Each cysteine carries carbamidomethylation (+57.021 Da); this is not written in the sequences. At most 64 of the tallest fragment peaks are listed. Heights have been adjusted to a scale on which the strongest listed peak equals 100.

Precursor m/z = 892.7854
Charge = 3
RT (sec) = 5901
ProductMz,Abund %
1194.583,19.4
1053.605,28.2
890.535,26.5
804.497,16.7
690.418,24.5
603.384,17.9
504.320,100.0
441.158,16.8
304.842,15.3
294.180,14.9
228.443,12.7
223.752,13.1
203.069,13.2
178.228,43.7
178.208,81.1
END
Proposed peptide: YMQK[+114.0429]MVADLVENSYSISVPIFK
Match confidence: strong
Modifications: a diglycine remnant of ubiquitin on K4 | Error: +0.2 ppm | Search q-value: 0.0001 | Protein's organism: Homo sapiens | Neutral mass: 2675.334 Da
What each peak is:
294.180 y2
504.320 y4
603.384 y5
690.418 y6
890.535 y8
1053.605 y9
1194.583 b9

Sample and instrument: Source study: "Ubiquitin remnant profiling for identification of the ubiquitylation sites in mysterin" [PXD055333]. Species sampled: Homo sapiens. Proteins were proteolysed with trypsin. Fragmentation was carried out by HCD, with Orbitrap Fusion Lumos as the instrument.